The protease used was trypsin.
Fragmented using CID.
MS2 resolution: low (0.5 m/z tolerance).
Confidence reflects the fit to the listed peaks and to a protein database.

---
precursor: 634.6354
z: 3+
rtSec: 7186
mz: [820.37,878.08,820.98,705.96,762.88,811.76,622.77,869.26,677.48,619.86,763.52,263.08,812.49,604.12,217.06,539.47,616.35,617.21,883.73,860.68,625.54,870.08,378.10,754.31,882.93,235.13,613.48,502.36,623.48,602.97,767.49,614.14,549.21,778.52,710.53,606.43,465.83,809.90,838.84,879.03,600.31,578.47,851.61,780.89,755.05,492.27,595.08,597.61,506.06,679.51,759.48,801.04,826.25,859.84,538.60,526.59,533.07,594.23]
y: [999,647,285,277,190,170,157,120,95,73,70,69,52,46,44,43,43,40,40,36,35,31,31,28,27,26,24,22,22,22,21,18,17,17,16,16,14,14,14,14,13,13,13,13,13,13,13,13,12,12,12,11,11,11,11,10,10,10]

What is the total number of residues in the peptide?
15 residues long.

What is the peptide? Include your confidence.
* FDDNGFEFYK[Label:13C(6)15N(2)]ESLFK[Label:13C(6)15N(2)] | very strong, 99%

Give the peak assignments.
820.37: y13(2+); 878.08: y14(2+); 705.96: y11(2+); 762.88: y12(2+); 811.76: y13-H2O(2+) or y13-NH3(2+); 869.26: y14-H2O(2+) or y14-NH3(2+); 677.48: y10(2+); 263.08: b2; 604.12: y9(2+); 539.47: y8(2+); 378.10: b3; 235.13: a2; 613.48: y5-H2O; 502.36: y4; 767.49: y6

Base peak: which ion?
The identity of the m/z 820.37 peak is y13(2+): the last 13 residues (DNGFEFYKESLFK), charge 2+.

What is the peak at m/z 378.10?
The peak at m/z 378.10 belongs to b3, i.e. the first 3 residues (FDD), charge 1+.

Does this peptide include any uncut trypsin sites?
No site was missed.